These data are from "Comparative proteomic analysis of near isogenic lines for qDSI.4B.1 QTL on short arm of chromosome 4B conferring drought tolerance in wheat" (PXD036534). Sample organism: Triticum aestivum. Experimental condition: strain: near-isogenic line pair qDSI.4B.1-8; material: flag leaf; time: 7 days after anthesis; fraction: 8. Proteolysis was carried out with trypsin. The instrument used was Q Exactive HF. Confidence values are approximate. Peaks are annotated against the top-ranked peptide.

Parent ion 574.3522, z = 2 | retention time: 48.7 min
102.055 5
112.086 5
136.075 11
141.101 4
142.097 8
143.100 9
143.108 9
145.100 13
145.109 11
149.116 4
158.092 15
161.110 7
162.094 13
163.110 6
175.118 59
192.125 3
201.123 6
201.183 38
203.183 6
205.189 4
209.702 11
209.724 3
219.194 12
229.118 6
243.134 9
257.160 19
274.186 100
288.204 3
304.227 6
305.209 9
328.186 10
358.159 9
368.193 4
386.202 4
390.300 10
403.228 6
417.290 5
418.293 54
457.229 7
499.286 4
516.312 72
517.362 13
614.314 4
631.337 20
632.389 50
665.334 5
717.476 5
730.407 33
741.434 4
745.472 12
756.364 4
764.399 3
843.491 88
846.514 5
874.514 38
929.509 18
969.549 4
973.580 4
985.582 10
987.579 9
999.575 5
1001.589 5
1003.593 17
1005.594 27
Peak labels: 175.118 is y1 +R, 274.186 is y2 +V, 403.228 is y3 +E, 516.312 is y4 +L, 631.337 is y5 +D, 730.407 is y6 +V, 418.293 is b1 +(+304.21)-L, 517.362 is b2 +V, 632.389 is b3 +D, 745.472 is b4 +L, 874.514 is b5 +E, 973.580 is b6 +V, 158.092 is y1-NH3, 257.160 is y2-NH3, 386.202 is y3-NH3, 499.286 is y4-NH3, 614.314 is y5-NH3, 390.300 is a1, 717.476 is a4, 846.514 is a5, 201.123 is int. DL-CO, 229.118 is int. DL, 243.134 is int. LE, 328.186 is int. VDL, 358.159 is int. DLE, 457.229 is int. VDLE, 102.055 is imm(E), 112.086 is imm(R-NH3), 305.209 is tag ion
Shortlist:
1) (+304.21)-LVDLEVR, 0.99
Theoretical neutral mass: 1146.6915 Da
Explained intensity: 60%
Backbone bonds with an ion: 6 of 6
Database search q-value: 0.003
Measured neutral mass: 1146.690 Da
Cleavage: one end was not made by the enzyme